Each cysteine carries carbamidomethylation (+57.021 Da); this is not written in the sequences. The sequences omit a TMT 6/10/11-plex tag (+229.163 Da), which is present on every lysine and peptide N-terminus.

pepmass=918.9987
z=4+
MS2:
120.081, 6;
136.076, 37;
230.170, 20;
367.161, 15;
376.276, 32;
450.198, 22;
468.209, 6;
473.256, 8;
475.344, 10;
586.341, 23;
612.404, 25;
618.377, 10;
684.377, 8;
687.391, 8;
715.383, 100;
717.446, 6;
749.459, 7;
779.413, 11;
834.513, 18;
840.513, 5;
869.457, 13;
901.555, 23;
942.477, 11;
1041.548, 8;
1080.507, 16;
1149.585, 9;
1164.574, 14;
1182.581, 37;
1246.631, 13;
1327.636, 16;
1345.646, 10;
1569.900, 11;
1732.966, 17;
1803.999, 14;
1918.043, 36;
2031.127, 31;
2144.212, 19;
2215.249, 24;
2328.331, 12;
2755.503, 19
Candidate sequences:
- DAGIEPGPDTYLALLNAYAEKGDIDHVK [confident]
Calculated monoisotopic mass: 3671.9655 Da
Precursor mass error: +0.0 ppm
Share of listed intensity explained: 75%
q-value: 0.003
Taxon: Homo sapiens
Residues whose order the peaks leave open: D1-G3, P6-G7, P8-T10, A19-D23, I24-D25
Annotation: 136.08 is imm(Y); 230.17 is tag ion; 367.16 is internal-PGPD; 376.28 is y(1); 468.21 is internal-PGPDT; 473.26 is b(3); 475.34 is y(2); 586.34 is b(4); 612.40 is y(3); 687.39 is a(5); 715.38 is b(5); 840.51 is y(5); 869.46 is b(7); 1164.57 is b(10)-H2O; 1182.58 is b(10); 1327.64 is b(11)-H2O; 1345.65 is b(11); 1569.90 is y(10); 1732.97 is y(11); 1804.00 is y(12); 1918.04 is y(13); 2031.13 is y(14); 2144.21 is y(15); 2215.25 is y(16); 2328.33 is y(17)

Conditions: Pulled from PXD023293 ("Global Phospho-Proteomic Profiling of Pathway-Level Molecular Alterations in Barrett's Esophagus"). Taxonomy: Homo sapiens. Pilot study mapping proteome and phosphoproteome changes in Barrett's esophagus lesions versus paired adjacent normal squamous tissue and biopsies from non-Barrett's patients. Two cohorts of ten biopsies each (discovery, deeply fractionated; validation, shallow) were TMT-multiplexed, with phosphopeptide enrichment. Recorded for this sample: material: esophageal biopsy; multiplexed: Barrett's esophagus, paired adjacent normal and non-Barrett's control biopsies. Cleaved with trypsin. Tandem mass spectra were obtained on Q Exactive HF-X. Processing: isotope clusters collapsed and converted to charge 1; other peaks left as measured.